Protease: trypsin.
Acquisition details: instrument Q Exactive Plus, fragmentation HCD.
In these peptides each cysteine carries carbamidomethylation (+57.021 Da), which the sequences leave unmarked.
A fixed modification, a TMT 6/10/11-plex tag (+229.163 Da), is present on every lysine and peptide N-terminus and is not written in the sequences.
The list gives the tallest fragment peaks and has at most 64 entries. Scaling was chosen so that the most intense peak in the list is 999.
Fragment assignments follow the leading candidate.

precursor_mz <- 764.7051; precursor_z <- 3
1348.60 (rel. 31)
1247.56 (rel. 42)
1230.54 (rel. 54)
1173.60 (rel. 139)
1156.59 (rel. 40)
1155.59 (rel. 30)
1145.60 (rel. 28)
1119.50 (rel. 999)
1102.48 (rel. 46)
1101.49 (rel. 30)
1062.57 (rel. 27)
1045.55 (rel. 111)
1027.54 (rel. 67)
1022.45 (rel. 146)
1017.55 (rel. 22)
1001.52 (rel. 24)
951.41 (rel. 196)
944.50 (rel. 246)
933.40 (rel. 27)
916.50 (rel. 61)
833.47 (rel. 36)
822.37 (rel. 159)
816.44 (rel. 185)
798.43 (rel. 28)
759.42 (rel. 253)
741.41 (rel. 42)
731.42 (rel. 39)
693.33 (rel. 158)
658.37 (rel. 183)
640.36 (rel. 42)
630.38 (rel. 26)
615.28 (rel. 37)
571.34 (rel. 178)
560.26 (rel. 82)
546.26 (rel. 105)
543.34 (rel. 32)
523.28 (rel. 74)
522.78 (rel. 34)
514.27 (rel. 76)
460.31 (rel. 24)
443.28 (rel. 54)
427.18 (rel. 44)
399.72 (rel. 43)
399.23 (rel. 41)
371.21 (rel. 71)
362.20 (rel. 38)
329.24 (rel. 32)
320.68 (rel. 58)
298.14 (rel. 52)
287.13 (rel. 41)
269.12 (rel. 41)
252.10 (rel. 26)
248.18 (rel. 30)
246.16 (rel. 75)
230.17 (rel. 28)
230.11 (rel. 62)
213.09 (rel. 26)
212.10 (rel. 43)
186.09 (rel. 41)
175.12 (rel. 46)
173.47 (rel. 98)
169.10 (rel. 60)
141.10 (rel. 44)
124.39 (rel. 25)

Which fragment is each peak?
int(PA-28) at 141.10; int(PA) at 169.10; y1 at 175.12; int(GQ) at 186.09; int(QT-18) at 212.10; int(QT) at 230.11; whole tag at 230.17; y2 at 246.16; int(TGQ-18) at 269.12; int(TGQ) at 287.13; int(PAE) at 298.14; b1 at 329.24; int(PAEE) at 427.18; b2 at 443.28; a3 at 543.34; y5 at 546.26; y10(2+) at 560.26; b3 at 571.34; y11-18(2+) at 615.28; a4 at 630.38; b4-18 at 640.36; b4 at 658.37; y6 at 693.33; a5 at 731.42; b5-18 at 741.41; b5 at 759.42; b6-18 at 798.43; b6 at 816.44; y7 at 822.37; a7 at 916.50; y8-18 at 933.40; b7 at 944.50; y8 at 951.41; a8 at 1017.55; y9 at 1022.45; b8-18 at 1027.54; b8 at 1045.55; y10-18 at 1101.49; y10-17 at 1102.48; y10 at 1119.50; a9 at 1145.60; b9-18 at 1155.59; b9-18 iso1 at 1156.59; b9 at 1173.60; y11-17 at 1230.54; y11 at 1247.56; y12 at 1348.60

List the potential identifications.
1. VNQSTGQTQPAEEFGNEAR: 0.99